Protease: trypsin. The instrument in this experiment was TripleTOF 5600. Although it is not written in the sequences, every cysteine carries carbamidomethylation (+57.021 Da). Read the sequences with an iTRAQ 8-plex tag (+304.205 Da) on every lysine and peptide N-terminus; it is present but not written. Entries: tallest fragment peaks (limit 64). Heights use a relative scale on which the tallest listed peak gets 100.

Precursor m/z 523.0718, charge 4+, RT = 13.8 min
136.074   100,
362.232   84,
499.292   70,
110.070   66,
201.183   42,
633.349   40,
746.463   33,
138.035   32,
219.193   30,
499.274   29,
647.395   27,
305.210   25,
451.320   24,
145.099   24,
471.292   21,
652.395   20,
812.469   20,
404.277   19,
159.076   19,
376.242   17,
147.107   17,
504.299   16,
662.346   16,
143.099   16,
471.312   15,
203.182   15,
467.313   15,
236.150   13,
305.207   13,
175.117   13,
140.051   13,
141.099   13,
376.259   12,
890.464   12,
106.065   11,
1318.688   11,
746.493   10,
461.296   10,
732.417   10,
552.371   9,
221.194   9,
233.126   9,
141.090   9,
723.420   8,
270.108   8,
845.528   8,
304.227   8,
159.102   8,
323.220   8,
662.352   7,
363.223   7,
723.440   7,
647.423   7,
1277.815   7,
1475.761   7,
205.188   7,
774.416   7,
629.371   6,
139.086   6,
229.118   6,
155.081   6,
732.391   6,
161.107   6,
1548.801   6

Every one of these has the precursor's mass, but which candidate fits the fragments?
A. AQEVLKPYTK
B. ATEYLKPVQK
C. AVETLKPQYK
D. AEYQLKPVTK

Candidate A.

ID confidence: 0.99
Identified fragments: 451.320 = y1, 552.371 = y2, 812.469 = y4, 376.242 = b1, 504.299 = b2, 633.349 = b3, 732.417 = b4, 1277.815 = b6, 136.074 = imm(Y), 305.210 = tag ion